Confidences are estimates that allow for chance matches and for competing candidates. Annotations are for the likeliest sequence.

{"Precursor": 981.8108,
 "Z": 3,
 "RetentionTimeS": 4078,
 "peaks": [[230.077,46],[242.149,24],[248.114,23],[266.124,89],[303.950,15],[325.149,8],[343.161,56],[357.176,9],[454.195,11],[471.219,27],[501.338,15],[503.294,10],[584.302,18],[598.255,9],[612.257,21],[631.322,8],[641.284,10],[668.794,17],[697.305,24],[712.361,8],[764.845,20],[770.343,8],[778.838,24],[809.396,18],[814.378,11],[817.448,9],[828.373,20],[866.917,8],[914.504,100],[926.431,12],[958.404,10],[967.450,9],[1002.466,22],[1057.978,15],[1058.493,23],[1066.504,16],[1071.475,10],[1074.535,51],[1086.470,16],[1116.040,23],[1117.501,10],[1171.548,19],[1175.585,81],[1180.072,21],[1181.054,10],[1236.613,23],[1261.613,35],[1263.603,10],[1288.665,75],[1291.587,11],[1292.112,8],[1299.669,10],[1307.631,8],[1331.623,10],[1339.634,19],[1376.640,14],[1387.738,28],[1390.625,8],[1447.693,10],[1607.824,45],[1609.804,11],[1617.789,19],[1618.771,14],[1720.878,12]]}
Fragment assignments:
* 503.294 = y(5)
* 817.448 = y(8) +SNL
* 914.504 = y(9) +P
* 1074.535 = y(10) +C[Carbamidomethyl]
* 1175.585 = y(11) +T
* 1288.665 = y(12) +L
* 1387.738 = y(13) +V
* 1607.824 = y(15) +GY
* 1720.878 = y(16) +L
* 1339.634 = y(23)++
* 266.124 = b(3) +AGH
* 612.257 = b(10)++
* 668.794 = b(11)++ +L
* 697.305 = b(12)++ +G
* 778.838 = b(13)++ +Y
* 828.373 = b(14)++ +V
* 248.114 = b(3)-H2O
* 926.431 = b(16)-H2O++
* 1291.587 = b(23)-NH3++
* 1376.640 = b(25)-NH3++
ID: AGHPFM[Oxidation]WNEHLGYVLTC[Carbamidomethyl]PSNLGTGLR
Conf.: probable
Elemental formula: C131H195N37O37S2
Calculated mass: 2942.3956 Da
Mass error: +5.1 ppm
Share of listed intensity explained: 49%
Cleavages seen: 11 of 25
Protein match: Creatine kinase M-type (Ckm, P07310)
Residues: 267-292
Taxon: Mus musculus
Observed mass: 2942.411 Da
Order taken from the database: A1-H3, P4-H10, S19-L21, G22-R26
Likely also present: NDLQLQVQAEADGLADAEERC[Carbamidomethyl]DQLIK, 3+, precursor 981.47. Ions: b(2) 230.077, b(3) 343.161, b(4) 471.219, y(4) 501.338, b(5) 584.302, b(6) 712.361, y(10) 1261.613, y(14) 1617.789

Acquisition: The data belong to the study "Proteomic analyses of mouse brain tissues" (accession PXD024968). Sample source (organism): Mus musculus. The protease here was trypsin. Instrument = Q Exactive HF; fragmentation = HCD.